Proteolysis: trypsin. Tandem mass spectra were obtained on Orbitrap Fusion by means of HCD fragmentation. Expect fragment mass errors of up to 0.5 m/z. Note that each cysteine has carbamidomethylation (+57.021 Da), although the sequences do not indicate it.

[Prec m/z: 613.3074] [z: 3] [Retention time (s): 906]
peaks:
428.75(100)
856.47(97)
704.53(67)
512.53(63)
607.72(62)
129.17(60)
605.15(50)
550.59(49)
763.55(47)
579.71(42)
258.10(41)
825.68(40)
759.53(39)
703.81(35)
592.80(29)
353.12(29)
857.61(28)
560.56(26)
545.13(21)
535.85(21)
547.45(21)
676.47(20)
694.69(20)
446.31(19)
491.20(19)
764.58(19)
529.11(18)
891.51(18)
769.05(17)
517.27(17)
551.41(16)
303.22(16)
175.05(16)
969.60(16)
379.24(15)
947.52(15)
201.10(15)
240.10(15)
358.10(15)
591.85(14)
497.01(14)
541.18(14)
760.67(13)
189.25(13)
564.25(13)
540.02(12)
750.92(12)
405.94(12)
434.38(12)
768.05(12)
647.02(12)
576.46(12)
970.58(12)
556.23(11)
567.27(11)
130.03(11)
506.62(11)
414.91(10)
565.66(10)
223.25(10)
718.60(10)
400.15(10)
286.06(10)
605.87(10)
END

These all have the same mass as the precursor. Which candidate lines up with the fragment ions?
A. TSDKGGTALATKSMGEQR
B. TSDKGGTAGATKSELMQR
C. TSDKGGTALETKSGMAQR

The answer is B.

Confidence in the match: 99%
Peaks accounted for:
175.05 → y1
189.25 → b2
303.22 → y2
434.38 → y3
497.01 → y8²⁺
512.53 → y15³⁺
547.45 → y4
579.71 → y17³⁺
607.72 → precursor-H2O³⁺
676.47 → y5
703.81 → y14²⁺
718.60 → b8
763.55 → y6
764.58 → y6 13C
768.05 → y15²⁺
825.68 → y16²⁺
891.51 → y7
947.52 → b11